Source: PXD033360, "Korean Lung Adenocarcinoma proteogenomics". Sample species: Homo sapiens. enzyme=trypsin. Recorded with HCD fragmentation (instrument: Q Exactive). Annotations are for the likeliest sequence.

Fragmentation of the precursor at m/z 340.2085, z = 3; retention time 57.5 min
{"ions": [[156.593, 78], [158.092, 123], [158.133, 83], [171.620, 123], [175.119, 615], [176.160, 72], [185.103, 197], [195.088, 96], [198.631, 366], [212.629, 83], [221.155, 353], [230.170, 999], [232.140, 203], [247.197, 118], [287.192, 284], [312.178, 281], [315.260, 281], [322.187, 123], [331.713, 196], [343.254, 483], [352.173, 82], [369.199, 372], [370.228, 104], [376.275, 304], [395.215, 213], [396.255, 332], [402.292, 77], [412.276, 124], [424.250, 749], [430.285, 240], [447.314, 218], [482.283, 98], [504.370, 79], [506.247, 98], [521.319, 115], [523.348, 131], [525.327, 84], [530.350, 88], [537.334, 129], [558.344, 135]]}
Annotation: cleaved tag 230.170; b2 424.250; y1 175.119; y3 369.199; a2 396.255; b1 287.192; y2 232.140; y3(2+) 185.103; b3 537.334; y1-NH3 158.092; y4 482.283; b2(2+) 212.629; y3-NH3 352.173
Call: (tmt)-GHLIHGR (confidence 98%)
Chemical formula: C42[13C]4H76N15[15N]O10
Monoisotopic mass: 1017.6035 Da
Share of listed intensity explained: 48%
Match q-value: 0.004
Stretches of unproven order: none